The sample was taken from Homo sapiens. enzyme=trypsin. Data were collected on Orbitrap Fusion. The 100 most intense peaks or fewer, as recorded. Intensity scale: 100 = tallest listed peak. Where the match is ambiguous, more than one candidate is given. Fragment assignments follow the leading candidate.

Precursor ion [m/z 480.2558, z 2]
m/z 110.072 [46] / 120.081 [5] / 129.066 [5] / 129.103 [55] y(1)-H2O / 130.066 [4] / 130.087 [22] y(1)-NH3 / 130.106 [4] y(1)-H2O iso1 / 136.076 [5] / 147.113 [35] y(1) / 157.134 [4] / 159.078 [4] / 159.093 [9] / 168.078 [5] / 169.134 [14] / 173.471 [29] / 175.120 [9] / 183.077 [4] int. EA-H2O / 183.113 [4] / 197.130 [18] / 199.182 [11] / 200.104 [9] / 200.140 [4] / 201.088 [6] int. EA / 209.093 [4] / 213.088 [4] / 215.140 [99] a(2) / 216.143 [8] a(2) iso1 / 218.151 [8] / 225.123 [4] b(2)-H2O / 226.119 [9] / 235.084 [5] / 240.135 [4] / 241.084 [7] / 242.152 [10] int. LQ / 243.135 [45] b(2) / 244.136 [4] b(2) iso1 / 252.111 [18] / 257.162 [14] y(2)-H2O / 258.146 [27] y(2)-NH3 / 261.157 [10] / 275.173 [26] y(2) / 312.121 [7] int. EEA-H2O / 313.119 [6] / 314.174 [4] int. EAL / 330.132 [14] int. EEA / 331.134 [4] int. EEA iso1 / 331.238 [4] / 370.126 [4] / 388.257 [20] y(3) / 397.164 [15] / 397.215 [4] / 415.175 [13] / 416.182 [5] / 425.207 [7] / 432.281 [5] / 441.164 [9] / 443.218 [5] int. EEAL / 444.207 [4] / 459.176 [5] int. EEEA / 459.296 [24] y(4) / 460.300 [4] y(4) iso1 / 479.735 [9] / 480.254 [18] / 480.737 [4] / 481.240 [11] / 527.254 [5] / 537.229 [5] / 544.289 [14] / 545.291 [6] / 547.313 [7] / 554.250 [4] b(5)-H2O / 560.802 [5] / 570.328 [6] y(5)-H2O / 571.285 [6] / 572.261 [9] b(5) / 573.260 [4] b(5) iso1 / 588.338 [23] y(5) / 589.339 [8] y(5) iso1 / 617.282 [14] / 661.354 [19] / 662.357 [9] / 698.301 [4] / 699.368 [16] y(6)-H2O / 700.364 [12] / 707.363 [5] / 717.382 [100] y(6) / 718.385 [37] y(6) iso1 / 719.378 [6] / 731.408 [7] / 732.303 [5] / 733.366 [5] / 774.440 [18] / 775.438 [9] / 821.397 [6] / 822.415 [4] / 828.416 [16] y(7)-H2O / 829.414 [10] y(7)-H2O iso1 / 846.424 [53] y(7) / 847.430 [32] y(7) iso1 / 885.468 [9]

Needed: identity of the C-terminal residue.
Lysine (K).

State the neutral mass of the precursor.
The expression (m/z − 1.00728) × 2 evaluates to 958.497 Da.

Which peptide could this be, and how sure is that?
* LEEEALQK (secure)

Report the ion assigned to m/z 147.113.
Identity of m/z 147.113: y(1) - the last residue (K), charge 1+.